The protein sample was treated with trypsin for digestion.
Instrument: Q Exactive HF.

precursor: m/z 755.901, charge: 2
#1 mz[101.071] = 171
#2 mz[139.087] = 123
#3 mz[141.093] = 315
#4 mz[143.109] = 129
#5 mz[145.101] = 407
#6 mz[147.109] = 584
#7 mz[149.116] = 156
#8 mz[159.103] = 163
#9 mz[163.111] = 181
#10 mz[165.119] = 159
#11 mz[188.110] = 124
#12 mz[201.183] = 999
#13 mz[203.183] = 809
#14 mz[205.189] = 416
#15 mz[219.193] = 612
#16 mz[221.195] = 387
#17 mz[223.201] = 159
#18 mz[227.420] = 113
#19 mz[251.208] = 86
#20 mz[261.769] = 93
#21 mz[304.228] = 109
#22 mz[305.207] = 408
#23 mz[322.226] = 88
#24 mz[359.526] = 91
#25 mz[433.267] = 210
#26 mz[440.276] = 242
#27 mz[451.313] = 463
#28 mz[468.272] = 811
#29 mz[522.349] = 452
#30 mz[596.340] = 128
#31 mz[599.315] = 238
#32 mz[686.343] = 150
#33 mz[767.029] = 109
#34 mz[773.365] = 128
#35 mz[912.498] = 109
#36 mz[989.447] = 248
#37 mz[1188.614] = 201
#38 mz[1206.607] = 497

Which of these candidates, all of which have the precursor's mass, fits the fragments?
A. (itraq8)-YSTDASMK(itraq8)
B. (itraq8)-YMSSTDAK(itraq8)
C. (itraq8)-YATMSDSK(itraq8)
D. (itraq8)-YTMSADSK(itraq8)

The answer is B. b and y ions matched to peaks: 2 for A, 8 for B, 2 for C and 2 for D.

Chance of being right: 99%
Explained peaks:
m/z 451.313: y1
m/z 522.349: y2
m/z 912.498: y6
m/z 468.272: b1
m/z 599.315: b2
m/z 686.343: b3
m/z 773.365: b4
m/z 989.447: b6
m/z 440.276: a1